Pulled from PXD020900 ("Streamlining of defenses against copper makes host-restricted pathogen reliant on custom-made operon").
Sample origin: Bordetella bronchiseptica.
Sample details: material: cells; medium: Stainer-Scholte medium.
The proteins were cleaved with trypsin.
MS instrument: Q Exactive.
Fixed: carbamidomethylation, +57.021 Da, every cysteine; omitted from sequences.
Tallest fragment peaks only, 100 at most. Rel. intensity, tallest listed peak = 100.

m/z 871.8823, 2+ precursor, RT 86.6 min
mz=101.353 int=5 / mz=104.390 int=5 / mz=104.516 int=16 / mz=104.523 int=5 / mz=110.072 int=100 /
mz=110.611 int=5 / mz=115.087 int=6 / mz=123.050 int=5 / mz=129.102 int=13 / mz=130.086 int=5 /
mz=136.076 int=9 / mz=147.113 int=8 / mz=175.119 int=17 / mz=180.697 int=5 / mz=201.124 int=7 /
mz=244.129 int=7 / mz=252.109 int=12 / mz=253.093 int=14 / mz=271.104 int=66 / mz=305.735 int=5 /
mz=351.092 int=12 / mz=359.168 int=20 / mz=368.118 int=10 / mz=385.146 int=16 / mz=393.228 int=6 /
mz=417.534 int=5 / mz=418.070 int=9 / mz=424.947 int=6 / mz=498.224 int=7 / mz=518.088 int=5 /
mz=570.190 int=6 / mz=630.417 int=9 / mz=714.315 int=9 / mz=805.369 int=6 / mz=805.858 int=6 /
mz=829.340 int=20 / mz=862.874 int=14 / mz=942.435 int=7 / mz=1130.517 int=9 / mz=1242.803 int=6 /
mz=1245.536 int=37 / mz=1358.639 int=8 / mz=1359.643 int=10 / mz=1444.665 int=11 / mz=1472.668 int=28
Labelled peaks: y2 +HD at 271.10 | y3 +N at 385.15 | y4 +L at 498.22 | b3 +DSR at 359.17 | b7 at 714.32 | b8 +D at 829.34 | b9 +L at 942.44 | b11 +ST at 1130.52 | b12 +D at 1245.54 | b13 +L at 1358.64 | b14 +N at 1472.67 | b15^2 +H at 805.37 | y2-H2O at 253.09 | y3-NH3 at 368.12 | y15-NH3^2 at 805.86 | a14 at 1444.67 | parent-H2O^2 at 862.87 | internal LS at 201.12 | internal NH at 252.11 | immonium H at 110.07 | b13 iso1 at 1359.64
Candidate: DSRPGSNDLSTDLNHD [99%]
PTMs: none
Molecular formula: C68H107N23O31
Precursor error: -0.2 ppm
Cleavages seen: 9 of 15
Protein match: Aspartate carbamoyltransferase (pyrB_1, A0ABR4RD14)
Protein's organism: Bordetella bronchiseptica
Measured neutral mass: 1741.750 Da